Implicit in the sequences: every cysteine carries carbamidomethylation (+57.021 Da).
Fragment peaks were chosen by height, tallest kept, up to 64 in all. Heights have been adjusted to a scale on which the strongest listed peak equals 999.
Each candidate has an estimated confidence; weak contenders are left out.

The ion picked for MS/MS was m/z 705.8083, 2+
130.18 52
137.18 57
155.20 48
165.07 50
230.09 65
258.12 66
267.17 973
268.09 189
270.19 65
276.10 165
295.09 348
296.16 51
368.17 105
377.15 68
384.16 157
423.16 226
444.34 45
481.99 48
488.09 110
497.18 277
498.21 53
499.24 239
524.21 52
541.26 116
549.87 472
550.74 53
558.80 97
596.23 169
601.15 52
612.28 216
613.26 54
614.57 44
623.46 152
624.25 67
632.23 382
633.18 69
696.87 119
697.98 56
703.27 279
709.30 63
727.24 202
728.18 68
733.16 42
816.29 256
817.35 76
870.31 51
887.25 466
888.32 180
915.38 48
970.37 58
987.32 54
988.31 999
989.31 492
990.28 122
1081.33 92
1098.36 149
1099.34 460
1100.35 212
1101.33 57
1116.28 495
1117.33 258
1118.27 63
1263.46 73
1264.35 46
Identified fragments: 137.18 y1-H2O, 155.20 y1, 267.17 a2, 270.19 y2, 295.09 b2, 384.16 y3, 423.16 b3, 444.34 y7++, 499.24 y4, 524.21 b4, 549.87 y9-H2O++, 558.80 y9++, 612.28 y5, 613.26 y5 isotope, 623.46 y10-H2O++, 632.23 y10++, 696.87 parent-H2O++, 709.30 y6-H2O, 727.24 y6, 728.18 y6 isotope, 870.31 y7-NH3, 887.25 y7, 888.32 y7 isotope, 970.37 y8-H2O, 988.31 y8, 989.31 y8 isotope, 1098.36 y9-H2O, 1116.28 y9, 1117.33 y9 isotope, 1263.46 y10, 1264.35 y10 isotope
Top hit: FFQTCDLDNDK[Label:13C(6)15N(2)]
Conf.: 0.99
Mods: a heavy SILAC label on K11
Elemental formula: C54[13C]6H87N13[15N]2O22S
Precursor mass error: +0.5 ppm
Matched intensity: 66%
Cleavages seen: 10 of 10
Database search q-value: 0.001
Measured neutral mass: 1409.602 Da
Stretches of unproven order: none

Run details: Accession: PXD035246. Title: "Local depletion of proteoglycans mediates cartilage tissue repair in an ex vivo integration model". In terms of species, the sample is from Sus scrofa domesticus. Explants homogenized in Tris with inhibitors, reduced with DTT, alkylated with iodoacetamide, GuHCl resuspension, trypsin digestion, C18 SPE; nanoLC on 50 cm EASY-Spray C18, 60 min gradient, Orbitrap Fusion Lumos DDA with CID ion-trap MS2. Experimental condition: material: articular cartilage explant; medium: SILAC DMEM with 10% dialyzed FBS, heavy arginine and lysine. Digestion enzyme: trypsin. Run on Orbitrap Fusion Lumos, fragmented with HCD. Fragment tolerance: 0.5 m/z.